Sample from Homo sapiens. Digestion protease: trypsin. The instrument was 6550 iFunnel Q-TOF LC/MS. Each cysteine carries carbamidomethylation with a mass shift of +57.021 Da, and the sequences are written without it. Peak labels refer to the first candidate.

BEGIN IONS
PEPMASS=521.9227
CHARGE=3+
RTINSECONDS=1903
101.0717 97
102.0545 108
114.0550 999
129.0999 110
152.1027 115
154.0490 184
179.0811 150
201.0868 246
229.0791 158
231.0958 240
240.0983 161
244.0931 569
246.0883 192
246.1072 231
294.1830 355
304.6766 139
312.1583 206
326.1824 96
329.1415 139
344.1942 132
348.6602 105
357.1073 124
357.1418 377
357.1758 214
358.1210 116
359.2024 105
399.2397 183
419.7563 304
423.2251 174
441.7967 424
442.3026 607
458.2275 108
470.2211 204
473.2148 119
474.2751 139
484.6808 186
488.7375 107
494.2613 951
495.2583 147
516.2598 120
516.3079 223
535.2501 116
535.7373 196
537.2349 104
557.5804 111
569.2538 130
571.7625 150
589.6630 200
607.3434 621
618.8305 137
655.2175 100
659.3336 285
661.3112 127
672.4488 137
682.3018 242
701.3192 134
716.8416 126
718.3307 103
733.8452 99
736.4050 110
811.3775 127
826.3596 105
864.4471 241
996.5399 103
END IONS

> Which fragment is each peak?
294.18  y2 +FK
423.23  y3 +E
494.26  y4 +A
607.34  y5 +I
864.45  y7 +EQ
114.06  b1 +[Acetyl]-A
229.08  b2 +D
357.14  b3 +Q
470.22  b4 +L
359.20  y6-H2O²⁺
488.74  y8-NH3²⁺
659.33  y11-H2O²⁺
716.84  y12-H2O²⁺
682.30  b6-H2O
201.09  a2
329.14  a3
357.18  internal-DQL
458.23  internal-DQLT
101.07  imm Q
102.05  imm E

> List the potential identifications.
[Acetyl]-ADQLTEEQIAEFK
P(correct): 0.99

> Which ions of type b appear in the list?
b1, b2, b3 and b4.

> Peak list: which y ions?
y2, y3, y4, y5 and y7.

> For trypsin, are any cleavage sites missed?
Missed sites: 0.

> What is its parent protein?
Calmodulin-1 (CALM1, P0DP23), residues 2 to 14.